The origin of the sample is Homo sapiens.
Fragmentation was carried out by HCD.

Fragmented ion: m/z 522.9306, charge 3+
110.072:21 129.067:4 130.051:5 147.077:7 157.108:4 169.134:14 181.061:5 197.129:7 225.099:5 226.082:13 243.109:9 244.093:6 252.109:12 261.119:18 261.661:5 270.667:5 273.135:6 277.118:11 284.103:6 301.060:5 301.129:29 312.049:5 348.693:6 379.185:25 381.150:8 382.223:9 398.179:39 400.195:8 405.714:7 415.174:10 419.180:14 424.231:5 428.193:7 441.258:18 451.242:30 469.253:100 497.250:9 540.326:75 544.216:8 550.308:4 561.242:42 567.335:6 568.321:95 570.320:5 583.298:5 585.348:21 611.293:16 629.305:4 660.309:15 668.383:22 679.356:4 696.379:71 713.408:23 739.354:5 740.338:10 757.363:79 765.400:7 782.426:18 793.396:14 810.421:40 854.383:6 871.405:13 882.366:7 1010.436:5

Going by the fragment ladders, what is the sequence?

The uncharged mass of the precursor at m/z 522.9306 (3+) is 1565.770 Da.

y series, read from the C-terminus, beginning at water plus a proton (19.018):
y1 147.077: +128.059 = Q
y2 261.119: +114.042 = N
y3 398.179: +137.060 = H
y4 561.242: +163.063 = Y
y5 660.309: +99.067 = V
y6 757.363: +97.054 = P
y7 871.405: +114.042 = N
From the last y ion to the intact peptide (MH+): 695.37 = residues left unassigned

From the N-terminus, the b series, with one proton (1.007) as its origin:
b ion 382.223: +381.216 = residues left unassigned
b ion 469.253: +87.030 = S
b ion 568.321: +99.068 = V
b ion 696.379: +128.058 = Q
b ion 810.421: +114.042 = N

These singly charged ions give only part of the sequence: <381.216>SVQNPVYHNQ.

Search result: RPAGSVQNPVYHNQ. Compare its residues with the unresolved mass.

The gap of 381.216 is RPAG, calculated 381.212.
The whole peptide comes to 1565.770 Da, against 1565.770 measured.

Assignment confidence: 0.99
Fragment matches:
immonium H	110.072
y1-H2O	129.067
y1-NH3	130.051
y1	147.077
PV-CO internal	169.134
PV internal	197.129
y2-H2O	243.109
y2-NH3	244.093
HN internal	252.109
y2	261.119
YH-CO internal	273.135
YH internal	301.129
b7^2	348.693
y6^2	379.185
y3-NH3	381.150
b4	382.223
y3	398.179
VYH internal	400.195
b8^2	405.714
YHN internal	415.174
a5	441.258
b5-H2O	451.242
b5	469.253
PVYH internal	497.250
a6	540.326
y4-NH3	544.216
b6-H2O	550.308
y4	561.242
b6	568.321
PVYHN internal	611.293
y5	660.309
a7	668.383
b7-NH3	679.356
b7	696.379
y6-NH3	740.338
y6	757.363
a8	782.426
b8-NH3	793.396
b8	810.421
y7-NH3	854.383
y7	871.405